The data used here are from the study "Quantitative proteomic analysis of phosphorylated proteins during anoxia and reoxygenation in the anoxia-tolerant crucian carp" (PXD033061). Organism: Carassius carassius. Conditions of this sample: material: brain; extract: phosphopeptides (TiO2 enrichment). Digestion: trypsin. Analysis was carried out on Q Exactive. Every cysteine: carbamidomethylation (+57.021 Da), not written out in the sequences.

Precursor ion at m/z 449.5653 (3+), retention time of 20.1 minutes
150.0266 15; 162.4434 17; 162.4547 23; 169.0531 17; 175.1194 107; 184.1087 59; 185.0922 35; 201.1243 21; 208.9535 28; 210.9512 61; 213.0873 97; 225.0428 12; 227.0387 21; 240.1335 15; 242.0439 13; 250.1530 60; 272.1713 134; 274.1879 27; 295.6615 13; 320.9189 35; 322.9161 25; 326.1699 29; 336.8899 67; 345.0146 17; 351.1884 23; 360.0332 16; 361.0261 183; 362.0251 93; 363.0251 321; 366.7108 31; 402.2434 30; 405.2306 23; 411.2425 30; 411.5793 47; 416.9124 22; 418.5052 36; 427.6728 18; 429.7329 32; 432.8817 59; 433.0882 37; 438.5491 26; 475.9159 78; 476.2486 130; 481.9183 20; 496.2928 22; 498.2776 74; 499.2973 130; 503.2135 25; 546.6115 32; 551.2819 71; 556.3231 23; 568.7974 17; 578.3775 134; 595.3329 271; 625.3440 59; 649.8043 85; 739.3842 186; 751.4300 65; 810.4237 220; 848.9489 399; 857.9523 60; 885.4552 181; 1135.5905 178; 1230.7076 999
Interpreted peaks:
y1: 175.12
a2: 184.11
y2: 274.19
int PDI: 326.17
y3: 411.24
y4: 498.28
int PPDIAG: 551.28
y5: 595.33
y7: 739.38
y8: 810.42
y11: 1135.59
Proposed peptide: NPPDIAGSPSHVR (prob. 0.99)
Mods: none | Molecular formula: C57H91N19O19 | Calculated monoisotopic mass: 1345.6739 Da | Precursor error: +0.2 ppm | Bond coverage: 8 of 12 | Protein match: Myelin protein P0-like isoform X1 (LOC113045081, A0A6P6JN32) | Observed mass: 1345.674 Da | Order not shown by the fragments: N1-P2, P3-I5, G7-S8